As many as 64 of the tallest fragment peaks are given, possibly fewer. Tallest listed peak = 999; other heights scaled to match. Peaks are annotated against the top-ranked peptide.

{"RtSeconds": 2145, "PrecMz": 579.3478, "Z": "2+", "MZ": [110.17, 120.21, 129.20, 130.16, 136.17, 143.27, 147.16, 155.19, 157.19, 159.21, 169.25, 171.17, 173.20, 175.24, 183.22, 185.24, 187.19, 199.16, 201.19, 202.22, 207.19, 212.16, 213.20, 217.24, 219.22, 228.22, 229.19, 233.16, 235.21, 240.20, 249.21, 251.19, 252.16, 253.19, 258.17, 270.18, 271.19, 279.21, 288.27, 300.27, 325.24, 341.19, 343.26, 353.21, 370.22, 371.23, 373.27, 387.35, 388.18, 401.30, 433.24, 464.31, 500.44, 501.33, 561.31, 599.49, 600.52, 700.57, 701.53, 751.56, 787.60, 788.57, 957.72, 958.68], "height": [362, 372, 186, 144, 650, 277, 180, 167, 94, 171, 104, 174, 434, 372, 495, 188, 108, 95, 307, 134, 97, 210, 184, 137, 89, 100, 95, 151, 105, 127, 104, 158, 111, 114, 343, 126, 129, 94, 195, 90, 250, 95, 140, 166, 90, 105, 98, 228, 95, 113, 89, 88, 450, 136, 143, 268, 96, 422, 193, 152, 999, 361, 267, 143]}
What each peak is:
175.24 y1
288.27 y2
387.35 y3
500.44 y4
599.49 y5
300.27 y5++
700.57 y6
787.60 y7
957.72 y9
201.19 b2
258.17 b3
371.23 b4
157.19 y1-H2O
183.22 b2-H2O
240.20 b3-H2O
353.21 b4-H2O
173.20 a2
343.26 a4
501.33 y4 13C
600.52 y5 13C
701.53 y6 13C
788.57 y7 13C
958.68 y9 13C
Call: EAGLSTVIVLR [99%]
Molecular formula: C51H92N14O16
Monoisotopic mass: 1156.6816 Da
Mass error: -0.5 ppm
Intensity explained: 50%
Cleavages seen: 9 of 10
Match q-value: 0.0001
Species: Apis mellifera
Order not fixed by the main ion series: E1-A2

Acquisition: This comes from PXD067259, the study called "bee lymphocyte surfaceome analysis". Origin (species): Apis mellifera. Sample details: material: hemocytes; extract: cell-surface tryptic shaving peptides. The sample was digested using trypsin. Spectra were recorded on Orbitrap Exploris 240 using HCD fragmentation. Expect fragment mass errors of up to 0.5 m/z.